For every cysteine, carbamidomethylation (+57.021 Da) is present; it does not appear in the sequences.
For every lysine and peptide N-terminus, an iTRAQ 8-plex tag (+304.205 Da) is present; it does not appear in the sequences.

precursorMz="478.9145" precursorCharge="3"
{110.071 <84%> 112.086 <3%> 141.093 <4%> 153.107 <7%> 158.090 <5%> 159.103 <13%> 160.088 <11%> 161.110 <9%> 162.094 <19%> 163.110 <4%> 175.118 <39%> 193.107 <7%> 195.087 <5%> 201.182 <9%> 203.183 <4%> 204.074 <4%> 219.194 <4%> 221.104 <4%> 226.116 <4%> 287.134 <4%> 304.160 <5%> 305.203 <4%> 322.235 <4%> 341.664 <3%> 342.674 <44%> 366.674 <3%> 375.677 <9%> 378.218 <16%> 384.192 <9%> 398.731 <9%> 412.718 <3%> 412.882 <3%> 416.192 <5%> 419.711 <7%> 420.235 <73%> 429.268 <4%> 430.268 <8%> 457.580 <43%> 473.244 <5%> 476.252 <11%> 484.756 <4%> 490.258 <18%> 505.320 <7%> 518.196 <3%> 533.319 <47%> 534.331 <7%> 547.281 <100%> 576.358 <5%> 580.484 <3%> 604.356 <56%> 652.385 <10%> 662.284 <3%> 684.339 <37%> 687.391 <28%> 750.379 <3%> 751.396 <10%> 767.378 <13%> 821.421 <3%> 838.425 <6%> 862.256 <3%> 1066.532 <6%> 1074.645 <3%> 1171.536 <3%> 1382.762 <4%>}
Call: DLAM[Oxidation]HGSVER (99%)
Theoretical neutral mass: 1433.7240 Da; Explained intensity: 73%; Backbone bonds with an ion: 8 of 9; Residues whose order the peaks leave open: S7-V8
Assigned peaks:
y1	175.118
y2	304.160
y4	490.258
y5	547.281
y6	684.339
y6²⁺	342.674
y7²⁺	416.192
b1	420.235
b2	533.319
b3	604.356
b4	751.396
b6²⁺	473.244
y1-NH3	158.090
y2-NH3	287.134
y7-CH4SO	767.378
y7-CH4SO²⁺	384.192
b4-CH4SO	687.391
a2	505.320
a3	576.358
precursor-CH4SO³⁺	457.580
internal HG	195.087
imm. H	110.071
imm. R-NH3	112.086
b2 isotope	534.331

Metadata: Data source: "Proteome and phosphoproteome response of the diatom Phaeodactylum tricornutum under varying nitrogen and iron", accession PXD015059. Sample: Phaeodactylum tricornutum. Sample conditions: material: cells; fraction: fraction 2. For these measurements the instrument was LTQ Orbitrap Velos.